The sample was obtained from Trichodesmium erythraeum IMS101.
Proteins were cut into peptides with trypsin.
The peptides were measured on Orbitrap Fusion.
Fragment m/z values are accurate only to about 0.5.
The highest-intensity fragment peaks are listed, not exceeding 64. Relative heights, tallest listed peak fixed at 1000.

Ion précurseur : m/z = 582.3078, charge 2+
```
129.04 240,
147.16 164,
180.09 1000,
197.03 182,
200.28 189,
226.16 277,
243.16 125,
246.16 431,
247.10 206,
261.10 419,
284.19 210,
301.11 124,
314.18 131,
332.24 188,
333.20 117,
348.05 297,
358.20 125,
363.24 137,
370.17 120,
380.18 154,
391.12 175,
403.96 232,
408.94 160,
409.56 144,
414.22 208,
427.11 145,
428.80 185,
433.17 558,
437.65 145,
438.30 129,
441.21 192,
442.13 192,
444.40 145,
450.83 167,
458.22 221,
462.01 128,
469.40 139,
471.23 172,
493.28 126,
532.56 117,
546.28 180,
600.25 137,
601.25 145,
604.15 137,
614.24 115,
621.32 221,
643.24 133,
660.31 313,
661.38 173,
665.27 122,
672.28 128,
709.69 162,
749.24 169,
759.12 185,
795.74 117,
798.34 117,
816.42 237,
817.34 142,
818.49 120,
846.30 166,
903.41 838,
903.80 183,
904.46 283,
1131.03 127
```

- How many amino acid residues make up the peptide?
  A total of 11 residues.

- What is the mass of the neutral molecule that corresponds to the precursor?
  The value is 1162.601 Da, the product of (m/z − 1.00728) and 2.

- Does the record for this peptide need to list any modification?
  Yes; oxidation on M2.

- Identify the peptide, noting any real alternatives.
  LM[Oxidation]SGVNITANK (99%)

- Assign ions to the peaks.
  129.04 is y_1-H2O, 147.16 is y_1, 243.16 is b_2-H2O or y_2-H2O, 261.10 is y_2 or b_2, 314.18 is y_3-H2O, 332.24 is y_3, 348.05 is b_3, 380.18 is y_7++, 433.17 is y_4, 546.28 is y_5, 600.25 is b_6-H2O, 601.25 is b_6-NH3, 643.24 is y_6-NH3, 660.31 is y_6, 661.38 is y_6 13C, 816.42 is y_8, 817.34 is y_8 13C, 903.41 is y_9

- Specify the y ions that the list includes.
  y1, y3, y4, y5, y6, y7, y8 and y9.

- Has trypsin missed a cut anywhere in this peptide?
  Missed cleavages: none.

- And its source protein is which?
  Serine hydroxymethyltransferase (glyA, Q111H1), residues 334 to 344.

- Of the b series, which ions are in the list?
  b3.